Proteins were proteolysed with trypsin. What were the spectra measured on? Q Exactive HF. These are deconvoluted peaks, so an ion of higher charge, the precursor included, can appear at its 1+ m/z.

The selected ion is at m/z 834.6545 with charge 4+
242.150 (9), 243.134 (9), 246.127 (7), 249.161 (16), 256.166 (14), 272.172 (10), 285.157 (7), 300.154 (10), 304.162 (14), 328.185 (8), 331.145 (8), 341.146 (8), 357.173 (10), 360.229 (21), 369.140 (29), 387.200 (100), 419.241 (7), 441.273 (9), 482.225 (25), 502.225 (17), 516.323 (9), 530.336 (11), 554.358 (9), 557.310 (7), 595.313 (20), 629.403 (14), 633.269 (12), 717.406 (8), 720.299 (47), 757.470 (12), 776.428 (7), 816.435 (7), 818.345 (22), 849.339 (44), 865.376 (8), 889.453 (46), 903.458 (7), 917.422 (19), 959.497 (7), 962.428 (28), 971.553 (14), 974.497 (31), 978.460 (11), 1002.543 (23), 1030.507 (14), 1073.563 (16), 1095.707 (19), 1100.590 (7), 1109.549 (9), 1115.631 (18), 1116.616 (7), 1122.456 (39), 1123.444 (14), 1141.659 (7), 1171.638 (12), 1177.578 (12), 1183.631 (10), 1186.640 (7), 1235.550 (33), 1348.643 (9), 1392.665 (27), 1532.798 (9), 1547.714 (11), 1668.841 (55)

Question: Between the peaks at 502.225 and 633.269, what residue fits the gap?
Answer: The spacing of 131.044 matches methionine (M), whose residue mass is 131.040.

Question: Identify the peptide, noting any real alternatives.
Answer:
#1 VIFLGVQIDDASANDVMAQLLC[Carbamidomethyl]LESMDPDR 99%

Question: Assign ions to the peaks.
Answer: 285.157 [internal-GVQ]; 331.145 [internal-MAQ]; 360.229 [b3+]; 387.200 [y3+]; 502.225 [y4+]; 530.336 [b5+]; 629.403 [b6+]; 633.269 [y5+]; 720.299 [y6+]; 757.470 [b7+]; 849.339 [y7+]; 962.428 [y8+]; 1100.590 [b10+]; 1122.456 [y9+]; 1171.638 [b11+]; 1235.550 [y10+]; 1348.643 [y11+]; 1547.714 [y13+]